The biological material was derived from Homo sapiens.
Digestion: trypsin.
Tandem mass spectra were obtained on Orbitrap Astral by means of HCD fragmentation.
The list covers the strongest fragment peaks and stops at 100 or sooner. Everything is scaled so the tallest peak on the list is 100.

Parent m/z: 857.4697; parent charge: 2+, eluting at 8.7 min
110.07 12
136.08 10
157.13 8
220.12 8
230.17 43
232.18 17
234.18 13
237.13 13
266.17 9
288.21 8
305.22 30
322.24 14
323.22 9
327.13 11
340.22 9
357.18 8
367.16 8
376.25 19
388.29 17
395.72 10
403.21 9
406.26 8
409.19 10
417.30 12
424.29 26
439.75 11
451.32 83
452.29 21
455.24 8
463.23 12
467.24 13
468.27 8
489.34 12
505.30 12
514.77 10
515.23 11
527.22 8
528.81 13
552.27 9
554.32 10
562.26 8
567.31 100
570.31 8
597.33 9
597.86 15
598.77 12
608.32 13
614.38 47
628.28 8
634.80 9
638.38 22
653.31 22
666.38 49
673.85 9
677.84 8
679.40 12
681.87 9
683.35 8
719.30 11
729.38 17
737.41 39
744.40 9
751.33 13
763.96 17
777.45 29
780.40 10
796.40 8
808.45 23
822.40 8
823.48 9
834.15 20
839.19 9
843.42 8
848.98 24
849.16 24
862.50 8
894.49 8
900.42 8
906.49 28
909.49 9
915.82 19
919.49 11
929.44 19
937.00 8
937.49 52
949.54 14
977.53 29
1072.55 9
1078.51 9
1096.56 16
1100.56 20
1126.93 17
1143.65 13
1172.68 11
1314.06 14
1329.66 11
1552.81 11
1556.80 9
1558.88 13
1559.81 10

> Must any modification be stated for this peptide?
Yes. Modification entry: a TMTpro tag on the N-terminus and a TMTpro tag on K9.

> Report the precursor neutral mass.
The expression (m/z − 1.00728) × 2 evaluates to 1712.925 Da.

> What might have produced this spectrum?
{"(+304.21)-FDVAAEYYK(+304.21)": "99%"}

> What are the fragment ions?
immonium Y 136.08, whole tag 305.22, int DVAA 357.18, a1 424.29, y1 451.32, b1 452.29, b2 567.31, y2 614.38, a3 638.38, b3 666.38, b4 737.41, y3 777.45, b5 808.45, y4 906.49, b6-H2O 919.49, b6 937.49, y5 977.53, b7 1100.56